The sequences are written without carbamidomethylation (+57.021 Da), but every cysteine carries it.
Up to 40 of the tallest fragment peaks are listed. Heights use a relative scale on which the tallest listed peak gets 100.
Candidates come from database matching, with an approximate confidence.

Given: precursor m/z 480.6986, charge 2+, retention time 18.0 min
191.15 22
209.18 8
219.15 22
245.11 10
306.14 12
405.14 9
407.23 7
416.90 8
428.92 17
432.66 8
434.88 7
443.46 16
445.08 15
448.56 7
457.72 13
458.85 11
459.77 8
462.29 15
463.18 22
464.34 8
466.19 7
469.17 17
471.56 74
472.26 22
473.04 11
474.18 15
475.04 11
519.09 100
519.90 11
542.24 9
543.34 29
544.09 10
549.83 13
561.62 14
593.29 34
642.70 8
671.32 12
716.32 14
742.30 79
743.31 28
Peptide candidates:
1. AFAEHCPE (99%)
Elemental formula: C41H57N11O14S | Calculated monoisotopic mass: 959.3807 Da | Bond coverage: 6 of 7 | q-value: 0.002 | Neutral mass: 959.383 Da | Peptide ends: one end was not made by the enzyme | Stretches of unproven order: A1-F2
Matched peaks:
  191.15 a2
  219.15 b2
  245.11 y2
  405.14 y3
  407.23 b7++
  471.56 parent-H2O++
  542.24 y4
  671.32 y5
  716.32 b6
  742.30 y6
  743.31 y6 isotope

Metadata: Sample conditions: run type: standard; material: synthetic tryptic peptide pool. Spectra from Orbitrap Fusion ETD, fragmentation method CID. The fragment scans are low resolution (about ±0.5 m/z). Material: synthetic peptides.